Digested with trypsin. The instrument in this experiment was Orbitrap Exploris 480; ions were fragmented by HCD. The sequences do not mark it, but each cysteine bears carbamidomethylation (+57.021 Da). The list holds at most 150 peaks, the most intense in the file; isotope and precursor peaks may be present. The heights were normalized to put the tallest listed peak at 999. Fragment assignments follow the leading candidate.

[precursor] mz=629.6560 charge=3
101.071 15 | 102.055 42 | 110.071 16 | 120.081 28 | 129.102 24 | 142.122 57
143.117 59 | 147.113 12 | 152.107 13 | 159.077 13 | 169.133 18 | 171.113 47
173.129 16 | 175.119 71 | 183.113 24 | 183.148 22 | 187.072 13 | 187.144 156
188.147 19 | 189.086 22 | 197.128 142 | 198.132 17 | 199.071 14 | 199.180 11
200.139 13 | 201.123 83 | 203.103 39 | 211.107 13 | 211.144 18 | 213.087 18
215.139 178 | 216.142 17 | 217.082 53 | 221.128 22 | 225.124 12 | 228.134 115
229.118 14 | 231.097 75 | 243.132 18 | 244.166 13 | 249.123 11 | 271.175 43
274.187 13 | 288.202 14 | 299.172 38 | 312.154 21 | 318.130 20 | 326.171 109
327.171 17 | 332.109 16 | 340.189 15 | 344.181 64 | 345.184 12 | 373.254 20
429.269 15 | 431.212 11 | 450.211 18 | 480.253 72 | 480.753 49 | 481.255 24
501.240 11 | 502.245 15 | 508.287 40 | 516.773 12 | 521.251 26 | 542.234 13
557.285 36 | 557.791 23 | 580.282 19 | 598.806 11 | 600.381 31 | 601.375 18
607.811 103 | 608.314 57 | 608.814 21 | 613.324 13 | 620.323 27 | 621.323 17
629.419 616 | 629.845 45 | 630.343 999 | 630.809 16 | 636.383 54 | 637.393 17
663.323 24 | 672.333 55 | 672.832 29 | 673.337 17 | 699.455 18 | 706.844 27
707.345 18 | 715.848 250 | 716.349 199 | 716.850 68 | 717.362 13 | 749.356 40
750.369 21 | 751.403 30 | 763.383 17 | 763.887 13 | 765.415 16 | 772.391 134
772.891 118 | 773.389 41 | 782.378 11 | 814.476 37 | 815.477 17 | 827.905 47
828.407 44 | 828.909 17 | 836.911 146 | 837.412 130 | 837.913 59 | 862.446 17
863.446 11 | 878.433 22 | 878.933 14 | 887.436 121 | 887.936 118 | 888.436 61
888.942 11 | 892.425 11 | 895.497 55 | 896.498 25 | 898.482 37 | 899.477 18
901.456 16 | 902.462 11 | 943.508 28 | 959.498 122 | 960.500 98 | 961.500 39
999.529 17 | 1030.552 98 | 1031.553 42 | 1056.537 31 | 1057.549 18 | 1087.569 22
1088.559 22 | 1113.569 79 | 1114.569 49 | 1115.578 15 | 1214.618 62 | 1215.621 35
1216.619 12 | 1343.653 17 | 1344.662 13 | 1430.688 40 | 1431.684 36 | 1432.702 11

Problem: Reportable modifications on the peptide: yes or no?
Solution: No.

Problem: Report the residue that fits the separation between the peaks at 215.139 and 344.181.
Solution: Gap 129.042: glutamate (E), residue mass 129.043.

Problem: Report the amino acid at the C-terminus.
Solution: R, arginine.

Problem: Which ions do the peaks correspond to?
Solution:
- 715.848: y13^2
- 716.349: y13^2+i
- 215.139: b2
- 187.144: a2
- 836.911: y15^2
- 197.128: b2-18
- 772.391: y14^2
- 837.412: y15^2+i
- 887.436: y16^2
- 772.891: y14^2+i
- 887.936: y16^2+i
- 326.171: b3-18
- 607.811: y11^2
- 201.123: int. IS
- 1113.569: y10
- 231.097: int. TE
- 175.119: y1
- 716.850: y13^2+2i
- 344.181: b3
- 1214.618: y11
- 888.436: y16^2+2i
- 837.913: y15^2+2i
- 608.314: y11^2+i
- 672.333: y12^2
- 636.383: y5
- 217.082: int. SE
- 1114.569: y10+i
- 827.905: y15-18^2
- 828.407: y15-18^2+i
- 271.175: y2-17
- 102.055: Imm-E
- 773.389: y14^2+2i
- 508.287: y4
- 1430.688: y13
- 203.103: int. TE-28
- 898.482: y7
- 557.285: y10^2
- 1431.684: y13+i
- 1215.621: y11+i
- 1056.537: y9
- 751.403: y6
- 672.832: y12^2+i
- 120.081: Imm-F
- 706.844: y13-18^2
- 663.323: y12-18^2
- 183.113: int. IS-18
- 557.791: y10^2+i
- 221.128: int. TF-28
- 189.086: int. SE-28
- 878.433: y16-18^2
- 608.814: y11^2+2i
- 318.130: int. SET
- 188.147: a2+i
- 213.087: int. TE-18
- 707.345: y13-18^2+i
- 1057.549: y9+i
- 243.132: int. EI
- 198.132: b2-18+i
- 999.529: y8
- 828.909: y15-18^2+2i
- 327.171: b3-18+i
- 216.142: b2+i
- 673.337: y12^2+2i
- 1343.653: y12
- 763.383: y14-18^2
- 173.129: int. IS-28
- 1115.578: y10+2i
- 288.202: y2
- 878.933: y16-18^2+i
- 199.071: int. SE-18
- 763.887: y14-18^2+i
- 1344.662: y12+i
- 159.077: int. TG
- 1216.619: y11+2i
- 225.124: int. EI-18
- 345.184: b3+i
- 888.942: y16^2+3i
- 598.806: y11-18^2
- 249.123: int. TF
- 431.212: int. TEIS

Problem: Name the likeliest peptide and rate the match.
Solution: ITEISETGGTFDKGYLR
Match probability: 99%
Probably mixed in: EVSEDVNIVVR, 2+, precursor 629.84. Ions: b2 229.118, y2 274.187, y3 373.254, y5 600.381, y6 699.455, y7 814.476, y9 1030.552